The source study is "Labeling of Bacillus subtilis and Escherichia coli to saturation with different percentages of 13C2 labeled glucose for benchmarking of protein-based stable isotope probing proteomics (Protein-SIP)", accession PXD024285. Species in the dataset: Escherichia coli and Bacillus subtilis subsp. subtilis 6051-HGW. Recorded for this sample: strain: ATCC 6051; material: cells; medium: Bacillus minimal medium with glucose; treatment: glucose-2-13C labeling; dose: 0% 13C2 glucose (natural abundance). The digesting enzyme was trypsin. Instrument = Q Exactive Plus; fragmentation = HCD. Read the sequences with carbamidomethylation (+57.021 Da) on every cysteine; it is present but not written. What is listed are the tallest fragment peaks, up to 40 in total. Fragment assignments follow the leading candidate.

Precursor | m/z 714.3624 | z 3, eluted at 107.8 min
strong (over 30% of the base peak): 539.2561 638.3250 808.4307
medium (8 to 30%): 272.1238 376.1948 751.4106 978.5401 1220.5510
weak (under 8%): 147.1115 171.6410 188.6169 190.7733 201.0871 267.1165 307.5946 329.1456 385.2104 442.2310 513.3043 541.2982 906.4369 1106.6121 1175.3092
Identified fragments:
376.1948,y4
539.2561,y5
638.3250,y6
751.4106,y7
808.4307,y8
978.5401,y10
1106.6121,y11
272.1238,b3
385.2104,b4
442.2310,b5
541.2982,b6
906.4369,b9
1220.5510,b12
513.3043,a6
201.0871,internal AE
329.1456,internal AEQ
Best match: AAELGVYMAEQGIGLVYGGSR
Estimated probability: 99%
Competing matches: none found
Modified residues: none
Monoisotopic mass: 2140.0623 Da
Precursor error: +1.4 ppm
Matched intensity: 92%
Species: Bacillus subtilis
Neutral mass: 2140.065 Da